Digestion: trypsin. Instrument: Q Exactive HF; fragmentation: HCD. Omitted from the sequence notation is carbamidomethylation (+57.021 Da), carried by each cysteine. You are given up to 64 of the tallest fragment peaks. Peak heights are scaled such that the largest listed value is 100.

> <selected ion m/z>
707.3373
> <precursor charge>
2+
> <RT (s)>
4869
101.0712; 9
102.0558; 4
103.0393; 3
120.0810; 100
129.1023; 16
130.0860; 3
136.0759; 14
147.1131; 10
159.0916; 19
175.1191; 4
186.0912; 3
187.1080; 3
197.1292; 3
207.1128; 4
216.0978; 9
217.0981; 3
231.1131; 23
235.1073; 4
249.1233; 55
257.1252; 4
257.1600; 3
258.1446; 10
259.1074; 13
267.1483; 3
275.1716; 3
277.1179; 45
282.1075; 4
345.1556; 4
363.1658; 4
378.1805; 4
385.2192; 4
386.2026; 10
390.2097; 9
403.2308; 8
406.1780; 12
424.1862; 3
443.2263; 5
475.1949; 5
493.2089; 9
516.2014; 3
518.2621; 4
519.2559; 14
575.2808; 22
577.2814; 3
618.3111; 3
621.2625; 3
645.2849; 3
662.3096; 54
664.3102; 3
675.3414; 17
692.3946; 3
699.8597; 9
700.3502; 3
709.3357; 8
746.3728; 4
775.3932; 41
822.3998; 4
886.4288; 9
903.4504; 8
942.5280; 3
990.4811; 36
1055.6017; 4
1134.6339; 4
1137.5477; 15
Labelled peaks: 147.1131 is y1 +K | 275.1716 is y2 +Q | 403.2308 is y3 +Q | 518.2621 is y4 +D | 575.2808 is y5 +G | 662.3096 is y6 +S | 775.3932 is y7 +L | 903.4504 is y8 +Q | 990.4811 is y9 +S | 1137.5477 is y10 +F | 277.1179 is b2 +EF | 424.1862 is b3 +F | 129.1023 is y1-H2O | 130.0860 is y1-NH3 | 257.1600 is y2-H2O | 258.1446 is y2-NH3 | 385.2192 is y3-H2O | 386.2026 is y3-NH3 | 645.2849 is y6-NH3 | 886.4288 is y8-NH3 | 443.2263 is y8-H2O^2+ | 259.1074 is b2-H2O | 406.1780 is b3-H2O | 493.2089 is b4-H2O | 621.2625 is b5-H2O | 102.0558 is a1 | 249.1233 is a2 | 207.1128 is int(FS-CO) | 216.0978 is int(SQ) | 217.0981 is int(FS-H2O) | 235.1073 is int(FS) | 257.1252 is int(QQ) | 345.1556 is int(FSQ-H2O) | 363.1658 is int(FSQ) | 101.0712 is immonium Q | 120.0810 is immonium F
Proposed sequence: EFFSQLSGDQQK 99%
Mods: none
Backbone bonds with an ion: 10 of 11